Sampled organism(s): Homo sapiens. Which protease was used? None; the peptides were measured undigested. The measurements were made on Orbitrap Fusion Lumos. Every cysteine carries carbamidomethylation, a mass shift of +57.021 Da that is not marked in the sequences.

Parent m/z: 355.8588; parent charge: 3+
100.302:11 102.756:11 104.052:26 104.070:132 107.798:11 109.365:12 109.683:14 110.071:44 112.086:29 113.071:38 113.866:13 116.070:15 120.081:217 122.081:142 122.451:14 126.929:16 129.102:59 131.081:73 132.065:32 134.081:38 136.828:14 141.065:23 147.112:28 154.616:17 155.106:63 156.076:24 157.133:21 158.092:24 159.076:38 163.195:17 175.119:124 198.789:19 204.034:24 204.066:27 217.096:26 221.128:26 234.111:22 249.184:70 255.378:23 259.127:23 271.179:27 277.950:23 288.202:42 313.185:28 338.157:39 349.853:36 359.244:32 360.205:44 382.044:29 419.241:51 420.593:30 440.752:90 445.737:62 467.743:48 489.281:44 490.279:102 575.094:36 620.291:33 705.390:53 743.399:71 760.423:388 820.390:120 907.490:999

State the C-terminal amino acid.
Arginine, written R.

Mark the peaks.
y7	907.490
y6	760.423
immonium F	120.081
y1	175.119
y4	490.279
a2	131.081
y6-17	743.399
y7-17^2	445.737
y3	419.241
y2	288.202
b2	159.076
precursor-18^3	349.853
immonium R-17	112.086
y2-17	271.179
immonium M	104.052
y1-17	158.092
b2-18	141.065

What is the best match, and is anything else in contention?
GTFNRAMLR
Estimated confidence: 99%